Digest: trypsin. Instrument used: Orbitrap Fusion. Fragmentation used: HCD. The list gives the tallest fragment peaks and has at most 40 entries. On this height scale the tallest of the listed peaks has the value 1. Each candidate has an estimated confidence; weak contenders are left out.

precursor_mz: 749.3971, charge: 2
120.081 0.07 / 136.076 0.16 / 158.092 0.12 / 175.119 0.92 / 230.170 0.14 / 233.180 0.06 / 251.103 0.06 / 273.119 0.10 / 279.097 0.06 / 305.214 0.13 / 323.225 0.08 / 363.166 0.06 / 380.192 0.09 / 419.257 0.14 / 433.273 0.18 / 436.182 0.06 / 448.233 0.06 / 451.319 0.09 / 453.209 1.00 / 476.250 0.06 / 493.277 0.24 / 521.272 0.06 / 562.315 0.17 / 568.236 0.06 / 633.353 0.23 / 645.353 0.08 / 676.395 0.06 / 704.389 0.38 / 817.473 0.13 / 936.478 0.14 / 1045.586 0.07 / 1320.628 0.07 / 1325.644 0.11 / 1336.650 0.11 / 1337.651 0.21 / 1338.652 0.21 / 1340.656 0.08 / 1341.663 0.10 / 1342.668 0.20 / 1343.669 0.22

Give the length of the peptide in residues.
It contains 10 residues.

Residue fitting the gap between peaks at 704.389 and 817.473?
Difference 113.084, in line with leucine or isoleucine (L/I) (residue mass 113.084).

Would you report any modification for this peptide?
Yes, report a TMTpro tag on the N-terminus.

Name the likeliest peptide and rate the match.
(+304.21)-QEAAILDYDR [0.99]

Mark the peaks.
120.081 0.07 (?) / 136.076 0.16 (Imm-Y) / 158.092 0.12 (y1-NH3) / 175.119 0.92 (y1) / 230.170 0.14 (?) / 233.180 0.06 (?) / 251.103 0.06 (DY-CO internal) / 273.119 0.10 (y2-NH3) / 279.097 0.06 (DY internal) / 305.214 0.13 (intact tag) / 323.225 0.08 (?) / 363.166 0.06 (?) / 380.192 0.09 (?) / 419.257 0.14 (?) / 433.273 0.18 (b1) / 436.182 0.06 (y3-NH3) / 448.233 0.06 (?) / 451.319 0.09 (?) / 453.209 1.00 (y3) / 476.250 0.06 (?) / 493.277 0.24 (?) / 521.272 0.06 (?) / 562.315 0.17 (b2) / 568.236 0.06 (y4) / 633.353 0.23 (b3) / 645.353 0.08 (?) / 676.395 0.06 (a4) / 704.389 0.38 (b4) / 817.473 0.13 (b5) / 936.478 0.14 (y8) / 1045.586 0.07 (b7) / 1320.628 0.07 (?) / 1325.644 0.11 (?) / 1336.650 0.11 (?) / 1337.651 0.21 (?) / 1338.652 0.21 (?) / 1340.656 0.08 (?) / 1341.663 0.10 (?) / 1342.668 0.20 (?) / 1343.669 0.22 (?)

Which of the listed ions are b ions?
b1, b2, b3, b4, b5 and b7.